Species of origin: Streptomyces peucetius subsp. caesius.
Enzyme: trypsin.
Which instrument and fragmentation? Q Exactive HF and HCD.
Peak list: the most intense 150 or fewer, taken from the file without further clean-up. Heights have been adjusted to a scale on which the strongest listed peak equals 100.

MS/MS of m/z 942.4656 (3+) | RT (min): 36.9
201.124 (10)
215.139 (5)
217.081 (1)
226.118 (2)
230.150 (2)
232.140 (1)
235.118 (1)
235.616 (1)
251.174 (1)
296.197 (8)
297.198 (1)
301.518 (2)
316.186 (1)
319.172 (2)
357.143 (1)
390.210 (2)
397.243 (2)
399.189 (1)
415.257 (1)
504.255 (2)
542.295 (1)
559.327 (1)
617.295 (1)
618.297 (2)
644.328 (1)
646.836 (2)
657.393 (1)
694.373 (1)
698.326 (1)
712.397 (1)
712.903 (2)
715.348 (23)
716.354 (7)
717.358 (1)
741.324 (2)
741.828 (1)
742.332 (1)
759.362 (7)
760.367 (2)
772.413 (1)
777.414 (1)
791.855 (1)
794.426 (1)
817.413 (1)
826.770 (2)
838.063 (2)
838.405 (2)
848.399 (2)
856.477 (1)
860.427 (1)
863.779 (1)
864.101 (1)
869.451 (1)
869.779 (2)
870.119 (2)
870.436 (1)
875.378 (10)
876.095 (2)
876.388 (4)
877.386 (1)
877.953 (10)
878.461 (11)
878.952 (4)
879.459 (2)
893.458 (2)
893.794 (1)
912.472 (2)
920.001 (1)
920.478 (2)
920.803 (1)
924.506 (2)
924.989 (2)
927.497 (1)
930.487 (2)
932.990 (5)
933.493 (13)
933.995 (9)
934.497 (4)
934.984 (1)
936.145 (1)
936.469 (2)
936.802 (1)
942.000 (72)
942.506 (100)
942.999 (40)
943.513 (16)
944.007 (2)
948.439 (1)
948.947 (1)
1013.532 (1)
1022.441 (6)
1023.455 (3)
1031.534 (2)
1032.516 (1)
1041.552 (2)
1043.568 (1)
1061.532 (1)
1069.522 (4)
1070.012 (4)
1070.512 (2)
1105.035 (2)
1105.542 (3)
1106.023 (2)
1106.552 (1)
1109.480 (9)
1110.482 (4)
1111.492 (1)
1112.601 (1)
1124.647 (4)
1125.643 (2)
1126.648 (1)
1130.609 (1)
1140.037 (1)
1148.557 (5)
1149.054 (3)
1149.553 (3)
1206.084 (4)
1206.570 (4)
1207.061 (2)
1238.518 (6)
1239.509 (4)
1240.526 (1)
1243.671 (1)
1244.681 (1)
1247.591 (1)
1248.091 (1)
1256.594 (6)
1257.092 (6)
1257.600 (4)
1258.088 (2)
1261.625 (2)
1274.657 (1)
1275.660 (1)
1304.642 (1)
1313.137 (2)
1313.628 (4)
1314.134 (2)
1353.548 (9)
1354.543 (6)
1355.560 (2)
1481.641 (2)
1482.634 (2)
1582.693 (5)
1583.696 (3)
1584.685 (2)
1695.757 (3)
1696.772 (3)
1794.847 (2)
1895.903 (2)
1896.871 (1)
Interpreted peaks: 232.14: y2 +GR, 319.17: y3 +S, 390.21: y4 +A, 504.26: y5 +N, 618.30: y6 +N, 715.35: y7 +P, 875.38: y8 +C(+57.02), 1022.44: y9 +F, 1109.48: y10 +S, 1238.52: y11 +E, 1353.55: y12 +D, 1481.64: y13 +K, 741.32: y13++, 1582.69: y14 +T, 791.86: y14++, 1695.76: y15 +L, 848.40: y15++, 1794.85: y16 +V, 1895.90: y17 +T, 948.44: y17++, 1069.52: y19++ +GK(+57.02), 1105.04: y20++ +A, 1148.56: y21++ +S, 1206.08: y22++ +D, 1256.59: y23++ +T, 838.06: y23+++, 1313.14: y24++ +I, 201.12: b2 +VT, 415.26: b4 +IT, 930.49: b9, 1031.53: b10 +T, 1130.61: b11 +V, 1243.67: b12 +L, 794.43: b15++ +TKD, 698.33: y7-NH3, 1140.04: y21-NH3++, 1247.59: y23-H2O++, 1304.64: y24-NH3++, 296.20: b3-H2O, 397.24: b4-H2O, 912.47: b9-H2O, 1013.53: b10-H2O, 1112.60: b11-H2O, 893.46: b17-H2O++, 215.14: internal-TI, 217.08: internal-TD, 230.15: internal-TK, 316.19: internal-TIT, 297.20: b3-H2O 13C, 716.35: y7 13C, 717.36: y7 13C2, 741.83: y13++ 13C, 742.33: y13++ 13C2, 838.41: y23+++ 13C, 876.39: y8 13C, 877.39: y8 13C2, 948.95: y17++ 13C, 1105.54: y20++ 13C, 1110.48: y10 13C, 1111.49: y10 13C2, 1149.05: y21++ 13C, 1149.55: y21++ 13C2, 1244.68: b12 13C, 1248.09: y23-H2O++ 13C, 1257.09: y23++ 13C, 1257.60: y23++ 13C2, 1313.63: y24++ 13C, 1314.13: y24++ 13C2, 1354.54: y12 13C, 1482.63: y13 13C, 1583.70: y14 13C, 1696.77: y15 13C
First choice: VTITDSAGK(+57.02)TVLTKDESFC(+57.02)PNNASGR (confidence 0.75); alternatively none of these (confidence 0.25)
Neutral mass: 2824.375 Da